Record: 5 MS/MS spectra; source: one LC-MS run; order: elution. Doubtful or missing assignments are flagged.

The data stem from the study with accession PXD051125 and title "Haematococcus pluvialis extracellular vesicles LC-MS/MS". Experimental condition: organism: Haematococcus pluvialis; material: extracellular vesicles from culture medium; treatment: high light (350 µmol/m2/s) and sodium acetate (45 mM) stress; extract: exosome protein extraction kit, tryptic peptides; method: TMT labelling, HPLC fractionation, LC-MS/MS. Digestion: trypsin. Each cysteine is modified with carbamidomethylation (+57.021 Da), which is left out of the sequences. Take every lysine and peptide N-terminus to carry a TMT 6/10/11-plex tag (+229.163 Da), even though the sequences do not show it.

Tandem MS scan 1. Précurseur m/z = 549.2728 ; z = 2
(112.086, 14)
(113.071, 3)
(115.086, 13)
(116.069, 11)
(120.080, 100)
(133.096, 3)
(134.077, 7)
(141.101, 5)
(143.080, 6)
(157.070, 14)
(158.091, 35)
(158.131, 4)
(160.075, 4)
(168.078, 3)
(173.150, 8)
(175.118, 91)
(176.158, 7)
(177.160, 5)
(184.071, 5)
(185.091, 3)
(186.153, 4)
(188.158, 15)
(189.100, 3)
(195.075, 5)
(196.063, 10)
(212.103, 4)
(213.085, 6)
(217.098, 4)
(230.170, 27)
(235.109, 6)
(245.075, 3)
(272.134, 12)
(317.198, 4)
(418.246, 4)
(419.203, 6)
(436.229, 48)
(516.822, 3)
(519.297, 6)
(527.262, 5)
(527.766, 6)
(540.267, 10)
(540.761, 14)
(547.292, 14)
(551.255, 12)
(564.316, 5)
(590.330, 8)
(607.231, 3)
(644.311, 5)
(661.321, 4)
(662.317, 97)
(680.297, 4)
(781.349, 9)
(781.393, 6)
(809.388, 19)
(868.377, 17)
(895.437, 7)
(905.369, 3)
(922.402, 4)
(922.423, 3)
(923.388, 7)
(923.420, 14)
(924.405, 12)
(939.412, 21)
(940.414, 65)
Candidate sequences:
1. STEDFNR, probability 0.85
Calculated monoisotopic mass: 1096.5352 Da
Precursor error: -3.8 ppm
Intensity explained: 63%
Precursor neutral mass: 1096.531 Da
Fragment annotation: R-17 immonium = 112.086; F immonium = 120.080; y1-17 = 158.091; y1 = 175.118; tag ion = 230.170; internal-ED = 245.075; y2-17 = 272.134; b1 = 317.198; b2 = 418.246; y3-17 = 419.203; y3 = 436.229; a3 = 519.297; prec-18^2 = 540.267; prec-17^2 = 540.761; b3 = 547.292; y4 = 551.255; b4-18 = 644.311; b4 = 662.317; y5 = 680.297; y6 = 781.349; a5 = 781.393; b5 = 809.388; a6 = 895.437; b6 = 923.420

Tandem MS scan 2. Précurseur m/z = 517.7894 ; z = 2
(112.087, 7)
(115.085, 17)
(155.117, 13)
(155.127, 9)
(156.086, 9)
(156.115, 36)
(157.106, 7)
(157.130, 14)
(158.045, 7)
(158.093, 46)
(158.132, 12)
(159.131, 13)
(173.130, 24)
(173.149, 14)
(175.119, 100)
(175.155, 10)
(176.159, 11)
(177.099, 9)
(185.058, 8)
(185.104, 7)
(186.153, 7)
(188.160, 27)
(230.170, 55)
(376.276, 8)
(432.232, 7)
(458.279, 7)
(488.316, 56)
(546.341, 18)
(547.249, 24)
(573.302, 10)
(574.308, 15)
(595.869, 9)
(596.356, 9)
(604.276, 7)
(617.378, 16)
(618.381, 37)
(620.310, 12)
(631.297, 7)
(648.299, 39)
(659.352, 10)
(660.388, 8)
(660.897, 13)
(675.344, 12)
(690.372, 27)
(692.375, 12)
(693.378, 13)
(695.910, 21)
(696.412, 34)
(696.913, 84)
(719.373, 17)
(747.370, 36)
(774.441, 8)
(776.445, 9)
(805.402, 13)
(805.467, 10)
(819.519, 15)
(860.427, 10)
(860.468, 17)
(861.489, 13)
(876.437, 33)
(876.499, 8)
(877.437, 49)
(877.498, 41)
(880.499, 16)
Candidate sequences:
1. DSDTVLR, probability 0.75
Precursor neutral mass: 1033.564 Da
Fragment annotation: R-17 immonium = 112.087; y1-18 = 157.106; y1-17 = 158.093; y1 = 175.119; tag ion = 230.170; b2 = 432.232; y4 = 488.316; b3 = 547.249; a4 = 620.310; b4 = 648.299; y6 = 690.372; a5 = 719.373; b5 = 747.370; b6 = 860.468

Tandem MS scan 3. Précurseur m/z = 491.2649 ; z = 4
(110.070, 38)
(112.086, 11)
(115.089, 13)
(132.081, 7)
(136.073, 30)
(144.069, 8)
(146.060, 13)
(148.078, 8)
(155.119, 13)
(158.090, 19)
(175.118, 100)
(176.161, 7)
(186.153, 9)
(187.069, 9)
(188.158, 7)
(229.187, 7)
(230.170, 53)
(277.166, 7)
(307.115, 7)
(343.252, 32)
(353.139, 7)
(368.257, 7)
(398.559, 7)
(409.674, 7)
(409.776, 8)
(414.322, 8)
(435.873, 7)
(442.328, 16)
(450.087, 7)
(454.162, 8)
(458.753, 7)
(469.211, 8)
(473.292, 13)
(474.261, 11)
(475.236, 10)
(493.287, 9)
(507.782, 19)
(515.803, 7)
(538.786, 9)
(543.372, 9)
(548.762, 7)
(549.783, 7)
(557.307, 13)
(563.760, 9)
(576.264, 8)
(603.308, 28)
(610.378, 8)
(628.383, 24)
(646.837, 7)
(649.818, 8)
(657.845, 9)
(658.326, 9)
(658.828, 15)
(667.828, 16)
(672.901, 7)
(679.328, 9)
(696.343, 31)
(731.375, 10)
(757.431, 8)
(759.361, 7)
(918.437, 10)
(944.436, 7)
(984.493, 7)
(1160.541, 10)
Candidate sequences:
1. LVEGEEEKDYHR, probability 0.98
Calculated monoisotopic mass: 1961.0260 Da
Precursor error: +2.3 ppm
Intensity explained: 60%
From protein: RNA binding protein (HaLaN_25415, A0A6A0A519)
Precursor neutral mass: 1961.030 Da
Fragment annotation: H immonium = 110.070; R-17 immonium = 112.086; Y immonium = 136.073; y2-17^2 = 148.078; y1-17 = 158.090; y1 = 175.118; internal-EG = 187.069; tag ion = 230.170; b1 = 343.252; a2 = 414.322; b2 = 442.328; internal-KD = 473.292; y5^2 = 474.261; y3 = 475.236; y6^2 = 538.786; a3 = 543.372; y7^2 = 603.308; b4-18 = 610.378; b4 = 628.383; y8-18^2 = 658.828; y8^2 = 667.828; y9^2 = 696.343; internal-EEKD = 731.375; b5 = 757.431

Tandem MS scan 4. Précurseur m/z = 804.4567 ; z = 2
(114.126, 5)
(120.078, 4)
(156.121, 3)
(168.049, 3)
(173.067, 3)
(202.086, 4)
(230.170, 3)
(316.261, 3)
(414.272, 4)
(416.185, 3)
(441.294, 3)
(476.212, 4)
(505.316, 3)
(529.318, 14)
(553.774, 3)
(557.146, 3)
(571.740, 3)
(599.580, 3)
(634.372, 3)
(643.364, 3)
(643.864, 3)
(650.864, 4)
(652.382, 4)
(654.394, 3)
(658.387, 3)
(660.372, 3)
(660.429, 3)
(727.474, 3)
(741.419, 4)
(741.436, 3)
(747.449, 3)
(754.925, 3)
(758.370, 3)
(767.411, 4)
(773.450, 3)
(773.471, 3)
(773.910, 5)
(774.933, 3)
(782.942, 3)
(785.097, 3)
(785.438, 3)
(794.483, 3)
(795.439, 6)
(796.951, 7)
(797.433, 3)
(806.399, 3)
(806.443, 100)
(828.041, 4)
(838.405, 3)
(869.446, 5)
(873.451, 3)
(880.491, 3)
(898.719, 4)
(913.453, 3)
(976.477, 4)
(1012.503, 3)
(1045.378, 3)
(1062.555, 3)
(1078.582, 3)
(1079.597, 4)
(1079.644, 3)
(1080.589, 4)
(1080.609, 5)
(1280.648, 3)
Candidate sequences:
1. ALDQAEVFEK, probability 0.45
Precursor neutral mass: 1606.899 Da
Fragment annotation: F immonium = 120.078; tag ion = 230.170; y2 = 505.316; b3 = 529.318; y3-18 = 634.372; y3 = 652.382; prec-18^2 = 795.439; y5 = 880.491; y7-17 = 1062.555; y7 = 1079.597; y7 M+1 = 1080.609

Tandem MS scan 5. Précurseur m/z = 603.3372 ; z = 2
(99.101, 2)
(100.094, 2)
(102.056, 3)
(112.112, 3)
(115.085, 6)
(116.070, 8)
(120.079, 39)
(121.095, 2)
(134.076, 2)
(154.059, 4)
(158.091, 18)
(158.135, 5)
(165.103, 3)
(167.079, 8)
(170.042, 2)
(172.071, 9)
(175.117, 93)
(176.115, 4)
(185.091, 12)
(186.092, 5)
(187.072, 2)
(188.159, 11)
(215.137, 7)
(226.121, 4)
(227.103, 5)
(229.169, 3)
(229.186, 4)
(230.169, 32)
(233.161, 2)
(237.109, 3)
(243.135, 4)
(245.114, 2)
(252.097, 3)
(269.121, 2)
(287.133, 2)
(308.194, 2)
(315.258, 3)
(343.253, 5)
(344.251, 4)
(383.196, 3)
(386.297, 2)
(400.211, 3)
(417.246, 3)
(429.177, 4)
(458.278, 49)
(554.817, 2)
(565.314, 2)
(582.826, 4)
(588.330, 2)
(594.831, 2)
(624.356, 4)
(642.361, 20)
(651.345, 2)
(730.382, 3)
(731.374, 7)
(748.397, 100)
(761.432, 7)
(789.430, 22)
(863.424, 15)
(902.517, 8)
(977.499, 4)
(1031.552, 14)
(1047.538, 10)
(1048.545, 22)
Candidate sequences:
1. LDPSFLER, probability 0.95
Calculated monoisotopic mass: 1204.6655 Da
Precursor error: -4.7 ppm
Intensity explained: 75%
Precursor neutral mass: 1204.660 Da
Fragment annotation: E immonium = 102.056; F immonium = 120.079; y1-17 = 158.091; internal-PS-18 = 167.079; y1 = 175.117; internal-PS = 185.091; internal-LE-28 = 215.137; tag ion = 230.169; internal-LE = 243.135; y2-17 = 287.133; a1 = 315.258; b1 = 343.253; y3-17 = 400.211; y3 = 417.246; b2 = 458.278; prec-17^2 = 594.831; b4-18 = 624.356; b4 = 642.361; y5 = 651.345; y6-18 = 730.382; y6-17 = 731.374; y6 = 748.397; a5 = 761.432; b5 = 789.430; y7 = 863.424; b6 = 902.517; b7 = 1031.552